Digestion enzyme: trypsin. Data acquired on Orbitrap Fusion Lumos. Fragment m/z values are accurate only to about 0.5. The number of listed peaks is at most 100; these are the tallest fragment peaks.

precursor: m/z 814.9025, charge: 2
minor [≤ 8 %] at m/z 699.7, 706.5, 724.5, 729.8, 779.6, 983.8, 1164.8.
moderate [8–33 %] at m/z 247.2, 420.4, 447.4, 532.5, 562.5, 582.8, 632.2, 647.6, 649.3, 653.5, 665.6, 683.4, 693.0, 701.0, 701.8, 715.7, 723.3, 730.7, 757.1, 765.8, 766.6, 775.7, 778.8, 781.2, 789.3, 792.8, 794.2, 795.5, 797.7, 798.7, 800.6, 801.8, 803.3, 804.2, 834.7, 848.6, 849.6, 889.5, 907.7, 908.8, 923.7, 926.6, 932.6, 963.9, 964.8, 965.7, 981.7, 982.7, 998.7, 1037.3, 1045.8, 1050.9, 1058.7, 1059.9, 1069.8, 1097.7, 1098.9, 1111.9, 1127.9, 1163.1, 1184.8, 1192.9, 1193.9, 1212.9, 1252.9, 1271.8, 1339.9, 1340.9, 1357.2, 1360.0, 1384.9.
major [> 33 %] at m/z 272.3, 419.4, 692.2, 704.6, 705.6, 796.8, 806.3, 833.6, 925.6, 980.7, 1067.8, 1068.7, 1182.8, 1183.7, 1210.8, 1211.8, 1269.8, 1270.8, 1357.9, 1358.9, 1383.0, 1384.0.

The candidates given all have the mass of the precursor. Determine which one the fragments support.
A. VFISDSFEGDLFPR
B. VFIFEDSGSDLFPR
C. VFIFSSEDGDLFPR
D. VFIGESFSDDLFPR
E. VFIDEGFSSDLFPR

Answer: A
Counting the matched b and y ions gives 23 for A, 13 for B, 15 for C, 15 for D and 13 for E.

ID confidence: 99%
Ion assignments:
m/z 247.2: b2
m/z 272.3: y2
m/z 419.4: y3
m/z 420.4: y3 13C
m/z 447.4: b4
m/z 532.5: y4
m/z 562.5: b5
m/z 647.6: y5
m/z 692.2: y12++
m/z 704.6: y6
m/z 705.6: y6 13C
m/z 765.8: y13++
m/z 806.3: p-H2O++
m/z 833.6: y7
m/z 834.7: y7 13C
m/z 907.7: b8-H2O
m/z 908.8: b8-H2O 13C
m/z 925.6: b8
m/z 926.6: b8 13C
m/z 980.7: y8
m/z 981.7: y8 13C
m/z 1067.8: y9
m/z 1068.7: y9 13C
m/z 1097.7: b10
m/z 1098.9: b10 13C
m/z 1164.8: y10-H2O
m/z 1182.8: y10
m/z 1183.7: y10 13C
m/z 1192.9: b11-H2O
m/z 1193.9: b11-H2O 13C
m/z 1210.8: b11
m/z 1211.8: b11 13C
m/z 1269.8: y11
m/z 1339.9: b12-H2O
m/z 1357.9: b12
m/z 1358.9: b12 13C
m/z 1383.0: y12